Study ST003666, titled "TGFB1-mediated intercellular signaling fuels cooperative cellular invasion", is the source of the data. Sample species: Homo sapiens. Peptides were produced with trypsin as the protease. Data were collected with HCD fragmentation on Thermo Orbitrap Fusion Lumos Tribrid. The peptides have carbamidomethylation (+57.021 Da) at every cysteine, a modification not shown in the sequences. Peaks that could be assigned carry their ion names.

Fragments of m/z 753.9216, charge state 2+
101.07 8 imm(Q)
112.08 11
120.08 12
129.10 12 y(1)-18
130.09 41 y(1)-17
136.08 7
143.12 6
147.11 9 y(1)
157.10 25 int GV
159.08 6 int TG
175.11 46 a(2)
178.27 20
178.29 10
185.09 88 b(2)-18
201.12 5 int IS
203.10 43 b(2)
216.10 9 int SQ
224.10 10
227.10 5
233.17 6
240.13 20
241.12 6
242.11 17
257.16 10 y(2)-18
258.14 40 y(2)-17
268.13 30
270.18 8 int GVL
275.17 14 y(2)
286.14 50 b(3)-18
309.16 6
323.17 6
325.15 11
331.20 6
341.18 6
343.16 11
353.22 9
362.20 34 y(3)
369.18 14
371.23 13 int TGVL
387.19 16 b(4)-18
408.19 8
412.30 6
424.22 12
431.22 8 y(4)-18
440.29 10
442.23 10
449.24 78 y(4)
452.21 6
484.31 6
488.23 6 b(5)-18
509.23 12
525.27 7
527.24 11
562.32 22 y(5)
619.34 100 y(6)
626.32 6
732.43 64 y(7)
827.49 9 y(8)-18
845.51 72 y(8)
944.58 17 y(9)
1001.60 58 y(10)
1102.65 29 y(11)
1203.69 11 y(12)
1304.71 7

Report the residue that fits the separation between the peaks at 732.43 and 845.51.
They sit 113.08 apart, and that matches leucine or isoleucine (L/I) (residue mass 113.08).

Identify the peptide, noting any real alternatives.
TTTTTGVLLGISSQK
Conf.: 99%

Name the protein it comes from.
Laminin subunit alpha-2 (LAMA2, P24043), residues 2970 to 2984.

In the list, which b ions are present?
b2.

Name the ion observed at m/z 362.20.
The ion at m/z 362.20 is y(3), corresponding to the last 3 residues (SQK), charge 1+.

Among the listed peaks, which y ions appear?
y1, y2, y3, y4, y5, y6, y7, y8, y9, y10, y11 and y12.